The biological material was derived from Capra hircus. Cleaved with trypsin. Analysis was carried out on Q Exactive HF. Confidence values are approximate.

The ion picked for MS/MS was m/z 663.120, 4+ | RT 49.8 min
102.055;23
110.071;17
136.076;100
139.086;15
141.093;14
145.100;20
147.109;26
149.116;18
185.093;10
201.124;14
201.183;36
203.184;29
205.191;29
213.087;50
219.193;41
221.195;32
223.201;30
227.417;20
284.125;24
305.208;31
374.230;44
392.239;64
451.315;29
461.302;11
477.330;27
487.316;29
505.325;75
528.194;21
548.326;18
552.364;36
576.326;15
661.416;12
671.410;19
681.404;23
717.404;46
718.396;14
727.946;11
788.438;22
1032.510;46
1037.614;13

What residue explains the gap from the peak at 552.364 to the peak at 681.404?
Gap of 129.040 observed, consistent with residue mass 129.043 for glutamate (E).

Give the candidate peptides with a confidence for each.
[+304.2054]-SLPDAEDYIK[+304.2054]DLETK[+304.2054] - 0.99

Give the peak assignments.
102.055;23 E immonium
110.071;17 none
136.076;100 Y immonium
139.086;15 none
141.093;14 none
145.100;20 none
147.109;26 none
149.116;18 none
185.093;10 internal PD-CO
201.124;14 none
201.183;36 none
203.184;29 none
205.191;29 none
213.087;50 internal PD
219.193;41 none
221.195;32 none
223.201;30 none
227.417;20 none
284.125;24 internal PDA
305.208;31 tag ion
374.230;44 none
392.239;64 b1
451.315;29 y1
461.302;11 none
477.330;27 a2
487.316;29 b2-H2O
505.325;75 b2
528.194;21 internal PDAED
548.326;18 none
552.364;36 y2
576.326;15 none
661.416;12 internal IK[+304.2054]D
671.410;19 y6++
681.404;23 y3
717.404;46 b4
718.396;14 none
727.946;11 y7++
788.438;22 b5
1032.510;46 b7
1037.614;13 none

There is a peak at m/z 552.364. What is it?
m/z 552.364 is assigned as y2, that is, the last 2 residues (TK), charge 1+.

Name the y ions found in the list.
y1, y2, y3, y6 and y7.

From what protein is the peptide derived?
Cartilage-associated protein (CRTAP, A0A452FE41), residues 190 to 204; the same sequence is also encoded elsewhere (other genes: 5).